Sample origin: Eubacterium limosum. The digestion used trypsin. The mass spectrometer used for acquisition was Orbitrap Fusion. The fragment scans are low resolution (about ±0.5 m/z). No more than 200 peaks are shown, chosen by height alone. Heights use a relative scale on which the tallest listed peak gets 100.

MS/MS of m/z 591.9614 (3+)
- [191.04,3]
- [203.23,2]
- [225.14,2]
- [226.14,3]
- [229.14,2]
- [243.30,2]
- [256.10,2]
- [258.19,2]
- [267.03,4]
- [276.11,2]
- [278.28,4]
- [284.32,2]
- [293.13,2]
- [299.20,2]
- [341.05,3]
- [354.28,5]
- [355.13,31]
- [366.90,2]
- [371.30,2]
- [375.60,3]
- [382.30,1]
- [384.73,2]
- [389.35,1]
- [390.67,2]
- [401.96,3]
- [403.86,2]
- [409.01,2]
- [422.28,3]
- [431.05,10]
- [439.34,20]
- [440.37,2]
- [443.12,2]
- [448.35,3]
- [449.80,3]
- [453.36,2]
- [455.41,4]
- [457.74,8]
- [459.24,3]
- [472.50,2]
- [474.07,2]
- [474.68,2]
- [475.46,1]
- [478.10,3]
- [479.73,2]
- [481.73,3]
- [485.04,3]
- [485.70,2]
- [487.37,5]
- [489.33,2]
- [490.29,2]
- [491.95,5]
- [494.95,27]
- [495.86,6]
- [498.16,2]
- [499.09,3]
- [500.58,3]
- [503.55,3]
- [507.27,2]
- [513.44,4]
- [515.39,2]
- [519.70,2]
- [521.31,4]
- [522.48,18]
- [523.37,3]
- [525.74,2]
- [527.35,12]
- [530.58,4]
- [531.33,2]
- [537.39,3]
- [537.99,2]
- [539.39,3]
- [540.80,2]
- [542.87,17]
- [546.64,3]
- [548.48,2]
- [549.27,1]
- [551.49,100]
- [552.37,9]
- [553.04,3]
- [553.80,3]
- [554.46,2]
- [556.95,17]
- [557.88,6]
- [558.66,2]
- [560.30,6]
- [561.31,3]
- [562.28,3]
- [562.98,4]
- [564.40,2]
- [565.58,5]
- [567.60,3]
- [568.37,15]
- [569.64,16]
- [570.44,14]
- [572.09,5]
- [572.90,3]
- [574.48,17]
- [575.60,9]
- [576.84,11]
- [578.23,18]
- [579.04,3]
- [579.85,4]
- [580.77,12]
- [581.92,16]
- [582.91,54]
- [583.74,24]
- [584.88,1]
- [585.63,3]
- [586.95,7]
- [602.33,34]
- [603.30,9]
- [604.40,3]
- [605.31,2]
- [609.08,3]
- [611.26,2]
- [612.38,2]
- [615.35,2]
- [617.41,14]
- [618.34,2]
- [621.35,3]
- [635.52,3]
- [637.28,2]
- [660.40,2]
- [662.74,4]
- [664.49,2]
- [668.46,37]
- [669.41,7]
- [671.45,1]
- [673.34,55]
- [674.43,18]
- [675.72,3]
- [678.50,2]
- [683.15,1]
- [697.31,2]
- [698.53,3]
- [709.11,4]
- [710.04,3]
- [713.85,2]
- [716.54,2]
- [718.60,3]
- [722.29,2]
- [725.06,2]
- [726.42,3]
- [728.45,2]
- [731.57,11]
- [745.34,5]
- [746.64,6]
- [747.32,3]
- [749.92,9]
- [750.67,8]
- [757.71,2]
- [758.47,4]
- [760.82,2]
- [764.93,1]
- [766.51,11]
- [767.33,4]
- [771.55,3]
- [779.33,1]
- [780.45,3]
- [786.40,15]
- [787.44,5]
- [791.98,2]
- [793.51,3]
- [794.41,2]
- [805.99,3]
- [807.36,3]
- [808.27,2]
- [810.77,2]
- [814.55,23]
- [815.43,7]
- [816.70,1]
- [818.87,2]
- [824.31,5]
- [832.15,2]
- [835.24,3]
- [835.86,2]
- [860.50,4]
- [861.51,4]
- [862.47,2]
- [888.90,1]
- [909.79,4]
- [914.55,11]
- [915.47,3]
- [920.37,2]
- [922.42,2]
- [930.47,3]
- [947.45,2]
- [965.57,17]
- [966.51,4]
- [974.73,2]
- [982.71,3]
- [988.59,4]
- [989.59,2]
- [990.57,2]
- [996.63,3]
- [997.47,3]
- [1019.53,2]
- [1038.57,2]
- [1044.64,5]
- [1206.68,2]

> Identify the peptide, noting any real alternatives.
NKDPLYEQIAYYEK
Confidence in the match: 99%
Other possibilities: nothing close

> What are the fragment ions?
[(276.11, "y2"), (431.05, "b7²⁺"), (439.34, "y3"), (440.37, "y3+i"), (457.74, "y7²⁺"), (494.95, "b8²⁺"), (522.48, "y8²⁺"), (551.49, "b9²⁺"), (568.37, "b5"), (602.33, "y4"), (603.30, "y4+i"), (668.46, "b11²⁺"), (673.34, "y5"), (674.43, "y5+i"), (749.92, "b12²⁺"), (766.51, "y12²⁺"), (786.40, "y6"), (787.44, "y6+i"), (814.55, "b13²⁺"), (860.50, "b7"), (914.55, "y7"), (915.47, "y7+i"), (988.59, "b8"), (989.59, "b8+i")]

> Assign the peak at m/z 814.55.
The annotation at m/z 814.55 is b13²⁺, which stands for the first 13 residues (NKDPLYEQIAYYE), charge 2+.